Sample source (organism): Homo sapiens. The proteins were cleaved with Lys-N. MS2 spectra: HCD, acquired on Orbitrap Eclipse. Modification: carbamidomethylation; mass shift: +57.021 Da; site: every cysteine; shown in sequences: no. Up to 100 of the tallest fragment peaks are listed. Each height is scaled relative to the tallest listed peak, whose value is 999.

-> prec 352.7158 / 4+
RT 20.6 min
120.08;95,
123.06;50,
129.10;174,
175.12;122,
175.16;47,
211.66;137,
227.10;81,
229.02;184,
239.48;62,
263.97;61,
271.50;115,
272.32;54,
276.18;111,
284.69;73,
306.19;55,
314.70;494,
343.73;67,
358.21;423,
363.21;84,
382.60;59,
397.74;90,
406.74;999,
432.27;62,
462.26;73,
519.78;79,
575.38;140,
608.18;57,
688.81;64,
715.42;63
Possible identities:
* KKIPEPSPVTRR, probability 0.99
Modified residues: none; Theoretical neutral mass: 1406.8358 Da; Intensity explained: 68%; Cleavages seen: 7 of 11; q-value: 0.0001; Protein: Kinesin-like protein KIF21A (KIF21A, Q7Z4S6); Protein positions: 1233-1244; Taxon: Homo sapiens; Measured neutral mass: 1406.834 Da
Fragment matches: 129.10 -> b2++, 175.12 -> y1, 227.10 -> PE internal, 271.50 -> y7+++, 306.19 -> y5-NH3++, 314.70 -> y5++, 358.21 -> y6++, 397.74 -> y7-H2O++, 406.74 -> y7++, 432.27 -> y3, 462.26 -> y8-H2O++, 519.78 -> y9++, 715.42 -> y6